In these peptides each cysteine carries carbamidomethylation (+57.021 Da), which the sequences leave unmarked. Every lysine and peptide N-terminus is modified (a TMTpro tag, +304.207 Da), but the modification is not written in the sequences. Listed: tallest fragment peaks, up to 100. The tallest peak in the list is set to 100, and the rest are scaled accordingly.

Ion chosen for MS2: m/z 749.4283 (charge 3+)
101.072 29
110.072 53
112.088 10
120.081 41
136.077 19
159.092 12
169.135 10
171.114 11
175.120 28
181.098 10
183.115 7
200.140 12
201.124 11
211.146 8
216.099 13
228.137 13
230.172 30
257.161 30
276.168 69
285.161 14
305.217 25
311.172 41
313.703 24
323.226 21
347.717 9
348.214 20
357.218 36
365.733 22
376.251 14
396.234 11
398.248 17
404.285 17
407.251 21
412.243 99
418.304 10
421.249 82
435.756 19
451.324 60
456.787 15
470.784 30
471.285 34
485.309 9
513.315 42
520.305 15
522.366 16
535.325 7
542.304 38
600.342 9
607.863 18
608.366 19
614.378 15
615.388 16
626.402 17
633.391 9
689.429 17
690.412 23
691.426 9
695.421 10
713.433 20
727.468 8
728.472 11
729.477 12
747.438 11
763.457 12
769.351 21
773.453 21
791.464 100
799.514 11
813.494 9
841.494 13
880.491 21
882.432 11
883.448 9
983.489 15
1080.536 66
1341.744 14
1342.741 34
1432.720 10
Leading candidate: AHLSQVLLPTLGFSSDTR 90%
Formula: C94[13C]7H165N25[15N]2O30 | Monoisotopic mass: 2245.2391 Da | Share of listed intensity explained: 52% | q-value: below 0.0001 | Protein match: F-box only protein 7 (Fbxo7, Q3U7U3) | Location: 28-45 | Organism: Mus musculus | Neutral mass: 2245.263 Da | Order not fixed by the main ion series: G12-D16
Assignments:
| m/z | ion |
|---|---|
| 101.07 | imm(Q) |
| 110.07 | imm(H) |
| 112.09 | imm(R-NH3) |
| 120.08 | imm(F) |
| 171.11 | internal LG |
| 175.12 | y1 |
| 183.12 | internal LS-H2O |
| 200.14 | internal QV-CO |
| 201.12 | internal LS |
| 211.15 | internal LP |
| 216.10 | internal SQ |
| 228.14 | internal QV |
| 257.16 | b2++ |
| 276.17 | y2 |
| 305.22 | tag ion |
| 313.70 | b3++ |
| 348.21 | b4-H2O++ |
| 357.22 | b4++ |
| 376.25 | b1 |
| 412.24 | b5-H2O++ |
| 421.25 | b5++ |
| 470.78 | b6++ |
| 471.29 | b6++ M+1 |
| 513.32 | b2 |
| 626.40 | b3 |
| 695.42 | b4-H2O |
| 713.43 | b4 |
| 769.35 | y7 |
| 813.49 | a5 |
| 841.49 | b5 |
| 882.43 | y8 |
| 983.49 | y9 |
| 1080.54 | y10 |

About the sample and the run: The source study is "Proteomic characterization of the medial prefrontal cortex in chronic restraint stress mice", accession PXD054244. Species sampled: Mus musculus. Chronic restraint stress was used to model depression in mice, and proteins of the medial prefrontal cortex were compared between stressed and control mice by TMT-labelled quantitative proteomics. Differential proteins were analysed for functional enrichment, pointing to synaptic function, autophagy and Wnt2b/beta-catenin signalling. Sample details: material: medial prefrontal cortex. The sample was digested using trypsin. Measurements were performed with Orbitrap Fusion Lumos as the instrument.